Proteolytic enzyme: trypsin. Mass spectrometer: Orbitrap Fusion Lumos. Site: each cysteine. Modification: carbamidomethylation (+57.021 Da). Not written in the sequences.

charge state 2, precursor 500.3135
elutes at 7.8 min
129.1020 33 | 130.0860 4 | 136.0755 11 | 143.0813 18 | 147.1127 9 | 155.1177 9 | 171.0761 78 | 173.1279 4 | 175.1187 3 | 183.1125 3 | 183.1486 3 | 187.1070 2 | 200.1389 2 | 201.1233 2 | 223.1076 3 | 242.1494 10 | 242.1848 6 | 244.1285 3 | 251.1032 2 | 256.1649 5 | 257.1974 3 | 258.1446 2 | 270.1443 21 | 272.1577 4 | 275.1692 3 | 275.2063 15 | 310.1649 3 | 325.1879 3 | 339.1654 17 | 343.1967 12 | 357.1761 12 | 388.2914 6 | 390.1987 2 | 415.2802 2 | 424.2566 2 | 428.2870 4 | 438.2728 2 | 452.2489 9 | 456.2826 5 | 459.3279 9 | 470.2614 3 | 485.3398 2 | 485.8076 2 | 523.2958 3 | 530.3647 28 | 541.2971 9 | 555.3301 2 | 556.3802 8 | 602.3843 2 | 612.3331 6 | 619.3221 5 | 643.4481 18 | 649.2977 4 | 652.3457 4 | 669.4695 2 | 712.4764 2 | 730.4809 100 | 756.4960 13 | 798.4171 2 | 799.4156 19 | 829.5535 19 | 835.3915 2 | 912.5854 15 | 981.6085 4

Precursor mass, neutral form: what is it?
998.612 Da, where the mass equals 2 times (m/z − 1.00728).

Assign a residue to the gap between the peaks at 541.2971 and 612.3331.
Gap: 71.0360 | Match: alanine (A) | Residue mass: 71.0371

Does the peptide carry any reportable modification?
No reportable modification.

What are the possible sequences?
ATPVTAAKIK
Estimated confidence: 98%

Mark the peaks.
129.1020 is y1-H2O+, 130.0860 is y1-NH3+, 147.1127 is y1+, 242.1494 is a3+, 242.1848 is y2-H2O+, 244.1285 is internal-TAA, 270.1443 is b3+, 272.1577 is internal-VTA, 343.1967 is internal-VTAA, 388.2914 is y3+, 452.2489 is b5-H2O+, 456.2826 is y9-NH3++, 459.3279 is y4+, 470.2614 is b5+, 530.3647 is y5+, 541.2971 is b6+, 612.3331 is b7+, 712.4764 is y7-H2O+, 730.4809 is y7+